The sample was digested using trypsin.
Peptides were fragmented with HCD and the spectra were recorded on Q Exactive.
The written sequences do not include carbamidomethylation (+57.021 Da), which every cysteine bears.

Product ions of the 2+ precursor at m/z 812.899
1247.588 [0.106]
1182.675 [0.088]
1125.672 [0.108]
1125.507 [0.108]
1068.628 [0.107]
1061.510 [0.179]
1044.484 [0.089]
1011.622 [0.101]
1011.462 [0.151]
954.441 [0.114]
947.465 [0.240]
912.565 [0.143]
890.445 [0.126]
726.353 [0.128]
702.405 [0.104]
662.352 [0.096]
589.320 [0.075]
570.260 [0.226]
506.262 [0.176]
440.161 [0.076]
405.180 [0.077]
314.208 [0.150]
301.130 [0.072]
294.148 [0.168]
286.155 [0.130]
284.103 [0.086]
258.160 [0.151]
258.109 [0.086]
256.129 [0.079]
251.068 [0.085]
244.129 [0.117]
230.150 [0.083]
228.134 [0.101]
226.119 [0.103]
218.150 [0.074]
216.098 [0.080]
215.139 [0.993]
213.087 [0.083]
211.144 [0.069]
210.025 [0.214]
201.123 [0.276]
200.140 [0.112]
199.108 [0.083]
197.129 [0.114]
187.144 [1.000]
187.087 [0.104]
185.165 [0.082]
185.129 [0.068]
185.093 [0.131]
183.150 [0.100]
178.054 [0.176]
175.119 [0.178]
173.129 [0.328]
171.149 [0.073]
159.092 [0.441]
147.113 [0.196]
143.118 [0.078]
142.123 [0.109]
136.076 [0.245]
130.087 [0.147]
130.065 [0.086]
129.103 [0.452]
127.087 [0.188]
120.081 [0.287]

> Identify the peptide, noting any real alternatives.
TIVWNGPMGVFEM[Oxidation]K (confident)

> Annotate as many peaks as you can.
m/z 147.113: y1
m/z 294.148: y2
m/z 570.260: y4
m/z 726.353: y6
m/z 954.441: y8
m/z 1011.462: y9
m/z 1125.507: y10
m/z 215.139: b2
m/z 314.208: b3
m/z 129.103: y1-H2O
m/z 130.087: y1-NH3
m/z 230.150: y2-CH4SO
m/z 405.180: y3-H2O
m/z 506.262: y4-CH4SO
m/z 662.352: y6-CH4SO
m/z 890.445: y8-CH4SO
m/z 947.465: y9-CH4SO
m/z 1061.510: y10-CH4SO
m/z 1247.588: y11-CH4SO
m/z 197.129: b2-H2O
m/z 187.144: a2
m/z 258.160: internal-VW-CO
m/z 286.155: internal-VW
m/z 301.130: internal-WN
m/z 120.081: Imm-F
m/z 159.092: Imm-W
Likely co-fragmented peptide: TVSGVNGPLVILDDVK, 2+, precursor 813.46. Ions: b2 201.123, y5 589.320, y6 702.405, y10 1068.628, y11 1182.675